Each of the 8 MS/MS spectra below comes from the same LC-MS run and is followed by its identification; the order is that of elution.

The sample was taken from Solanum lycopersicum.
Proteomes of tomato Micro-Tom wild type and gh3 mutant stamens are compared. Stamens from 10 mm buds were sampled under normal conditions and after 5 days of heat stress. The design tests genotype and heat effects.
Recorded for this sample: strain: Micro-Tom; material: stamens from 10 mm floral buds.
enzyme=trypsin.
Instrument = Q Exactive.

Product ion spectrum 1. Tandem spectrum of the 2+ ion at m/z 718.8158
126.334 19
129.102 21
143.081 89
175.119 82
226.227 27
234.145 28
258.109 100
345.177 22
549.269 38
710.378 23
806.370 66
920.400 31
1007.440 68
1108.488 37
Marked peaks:
129.102: y1-H2O
143.081: b2
234.145: y2
258.109: b3
345.177: y3-H2O
549.269: y4
806.370: y7
920.400: y8
1007.440: y9
1108.488: y10
Candidate sequences:
* AADATSNGAEWESK, probability 99%
Formula: C59H89N17O25; Calculated mass: 1435.6216 Da; Matched intensity: 77%; Bond coverage: 8 of 13; From protein: C2H2-type domain-containing protein (LOC101252107, A0A3Q7E988); Residues: 456-469; Taxon: Solanum lycopersicum; Order taken from the database: G8-E10, W11-E12, S13-K14

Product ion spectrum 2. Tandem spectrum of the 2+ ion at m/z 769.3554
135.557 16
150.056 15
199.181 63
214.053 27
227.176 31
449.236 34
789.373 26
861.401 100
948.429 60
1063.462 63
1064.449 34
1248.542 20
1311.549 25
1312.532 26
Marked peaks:
199.181: a2
227.176: b2
449.236: y5
861.401: y9
948.429: y10
1063.462: y11
1311.549: y13
Candidate sequences:
* LITM(+15.99)DSPEADGSSAK, probability 90%
Formula: C62H104N16O27S; Calculated mass: 1536.6978 Da; Matched intensity: 70%; Bond coverage: 5 of 14; From protein: EGF-like domain-containing protein (A0A3Q7ERU3); Residues: 132-146; Taxon: Solanum lycopersicum; Order taken from the database: T3-M4, P7-D10, G11-K15

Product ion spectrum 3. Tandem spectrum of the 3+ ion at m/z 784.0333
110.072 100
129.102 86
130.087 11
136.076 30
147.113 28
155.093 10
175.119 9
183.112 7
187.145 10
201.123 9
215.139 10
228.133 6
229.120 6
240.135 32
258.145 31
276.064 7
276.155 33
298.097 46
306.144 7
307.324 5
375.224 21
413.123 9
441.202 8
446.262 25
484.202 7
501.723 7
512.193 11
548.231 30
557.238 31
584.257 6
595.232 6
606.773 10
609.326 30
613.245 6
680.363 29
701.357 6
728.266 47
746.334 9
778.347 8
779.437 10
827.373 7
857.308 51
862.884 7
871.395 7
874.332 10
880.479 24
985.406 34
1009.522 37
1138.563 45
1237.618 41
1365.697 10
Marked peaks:
110.072: imm H
129.102: y1-H2O
130.087: y1-NH3
136.076: imm Y
147.113: y1
183.112: int(VT-H2O)
201.123: int(VT)
228.133: int(QV)
229.120: int(VE)
258.145: y2-H2O
276.064: int(C(+57.02)D)
276.155: y2
298.097: b2
306.144: int(AYA)
375.224: y3
413.123: b3
446.262: y4
484.202: b8-H2O^2+
512.193: b4
548.231: b9-H2O^2+
557.238: b9^2+
595.232: b5-H2O
606.773: b10^2+
609.326: y5
613.245: b5
680.363: y6
728.266: b6
778.347: p-NH3^3+
779.437: y7
857.308: b7
862.884: b15-NH3^2+
871.395: b15^2+
880.479: y8
985.406: b8
1009.522: y9
1138.563: y10
1237.618: y11
1365.697: y12
Candidate sequences:
* HC(+57.02)DVTDEKQVEETVAYAVEK, probability 99%
Formula: C99H156N26O38S; Calculated mass: 2349.0795 Da; Matched intensity: 88%; Bond coverage: 18 of 19; Order taken from the database: H1-C2

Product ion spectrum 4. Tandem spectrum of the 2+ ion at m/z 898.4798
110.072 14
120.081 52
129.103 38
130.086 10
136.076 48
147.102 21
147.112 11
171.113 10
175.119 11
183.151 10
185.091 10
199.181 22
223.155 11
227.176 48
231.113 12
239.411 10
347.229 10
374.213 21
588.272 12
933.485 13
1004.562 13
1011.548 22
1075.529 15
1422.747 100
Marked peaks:
120.081: imm F
129.103: y1-H2O
130.086: y1-NH3
147.112: y1
185.091: int(PS)
199.181: a2
227.176: b2
347.229: y3
374.213: b3
1004.562: y9
1422.747: y13
Candidate sequences:
* LLM(+15.99)PSSFSNITEISLK, probability 90%
Formula: C80H134N18O26S; Calculated mass: 1794.9437 Da; Matched intensity: 62%; Bond coverage: 5 of 15; From protein: Large ribosomal subunit protein uL23m (LOC101256642, A0A3Q7IRI1); Residues: 19-34; Taxon: Solanum lycopersicum; Order taken from the database: P4-F7, S8-I13, S14-L15

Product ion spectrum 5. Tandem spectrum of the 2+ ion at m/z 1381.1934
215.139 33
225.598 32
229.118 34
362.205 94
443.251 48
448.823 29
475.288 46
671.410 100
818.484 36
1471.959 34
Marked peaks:
215.139: b2
229.118: int(VE)
362.205: y3
443.251: b4
475.288: y4
671.410: y6
818.484: y7
Candidate sequences:
* TIVEVEGVGGYYTWSSSQFPVLSQK, probability 90%
Formula: C127H189N29O40; Calculated mass: 2760.3647 Da; Matched intensity: 81%; Bond coverage: 6 of 24; Order taken from the database: T1-I2, V3-E4, V5-Q18, P20-V21, S23-K25

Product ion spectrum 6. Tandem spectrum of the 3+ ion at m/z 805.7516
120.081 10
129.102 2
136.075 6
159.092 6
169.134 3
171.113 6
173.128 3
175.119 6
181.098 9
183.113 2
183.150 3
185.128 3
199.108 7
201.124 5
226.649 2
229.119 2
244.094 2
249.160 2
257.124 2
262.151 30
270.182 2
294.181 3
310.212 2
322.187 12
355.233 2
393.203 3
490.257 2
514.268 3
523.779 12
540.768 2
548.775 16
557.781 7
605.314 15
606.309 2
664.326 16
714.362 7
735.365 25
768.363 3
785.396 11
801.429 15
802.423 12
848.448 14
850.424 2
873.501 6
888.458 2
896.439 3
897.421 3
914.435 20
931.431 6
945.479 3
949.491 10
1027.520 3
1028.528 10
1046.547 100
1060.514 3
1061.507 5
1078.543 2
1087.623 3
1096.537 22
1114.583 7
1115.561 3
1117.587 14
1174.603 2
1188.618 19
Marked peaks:
159.092: imm W
171.113: int(PT-CO)
173.128: int(TV-CO)
175.119: y1
181.098: int(PT-H2O)
183.113: int(TV-H2O)
185.128: int(IA)
199.108: int(PT)
201.124: int(TV)
229.119: int(LD)
257.124: int(QQ)
262.151: y2
490.257: y4
523.779: y10^2+
664.326: y6
714.362: b6
735.365: y7
768.363: b7-NH3
785.396: b7
848.448: y8
914.435: b8
949.491: y9
1027.520: b9
1028.528: y10-H2O
1046.547: y10
1096.537: b10-H2O
1117.587: y11
1188.618: y12
Candidate sequences:
* WTVQQAAELSIAAPTIASSLDSR, probability 99%
Formula: C105H171N29O36; Calculated mass: 2414.2442 Da; Matched intensity: 68%; Bond coverage: 14 of 22; From protein: 6-phosphogluconate dehydrogenase, decarboxylating (LOC101247915, A0A3Q7GF14); Residues: 286-308; Taxon: Solanum lycopersicum; Order taken from the database: W1-A6, S10-I11, L20-D21

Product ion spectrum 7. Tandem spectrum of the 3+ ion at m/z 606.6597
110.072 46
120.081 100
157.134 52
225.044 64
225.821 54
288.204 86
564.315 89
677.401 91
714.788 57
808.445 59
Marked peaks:
110.072: imm H
120.081: imm F
157.134: a2
288.204: y2
564.315: y4
677.401: y5
808.445: y6
Candidate sequences:
* LASLHIDYPMLFELR, probability 90%
Formula: C85H132N20O22S; Calculated mass: 1816.9546 Da; Matched intensity: 75%; Bond coverage: 4 of 14; From protein: Uncharacterized protein (LOC101248524, A0A3Q7ETU6); Residues: 46-60; Taxon: Solanum lycopersicum; Order taken from the database: L1-P9, F12-E13, L14-R15

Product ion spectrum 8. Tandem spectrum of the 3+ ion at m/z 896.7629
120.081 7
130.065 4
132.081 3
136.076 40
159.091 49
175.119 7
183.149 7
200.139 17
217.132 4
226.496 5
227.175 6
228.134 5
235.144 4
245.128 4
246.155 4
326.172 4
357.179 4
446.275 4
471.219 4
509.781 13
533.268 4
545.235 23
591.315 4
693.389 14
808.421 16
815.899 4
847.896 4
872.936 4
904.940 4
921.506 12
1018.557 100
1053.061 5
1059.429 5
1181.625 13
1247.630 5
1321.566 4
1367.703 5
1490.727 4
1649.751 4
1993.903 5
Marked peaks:
120.081: imm F
136.076: imm Y
159.091: imm W
175.119: y1
227.175: int(II)
235.144: a2
245.128: b2-H2O
326.172: int(PLD)
509.781: y8^2+
545.235: int(PFNAD)
591.315: y9^2+
693.389: y5
808.421: y6
921.506: y7
1018.557: y8
1181.625: y9
1321.566: b12
1367.703: y10
Candidate sequences:
* YVPFNADPNSSEWYPLDEIIYR, probability 90%
Formula: C126H174N28O38; Calculated mass: 2687.2544 Da; Matched intensity: 75%; Bond coverage: 7 of 21; From protein: threonine synthase (LOC101244777, A0A3Q7GY29); Residues: 79-100; Taxon: Solanum lycopersicum; Order taken from the database: Y1-E12, E18-Y21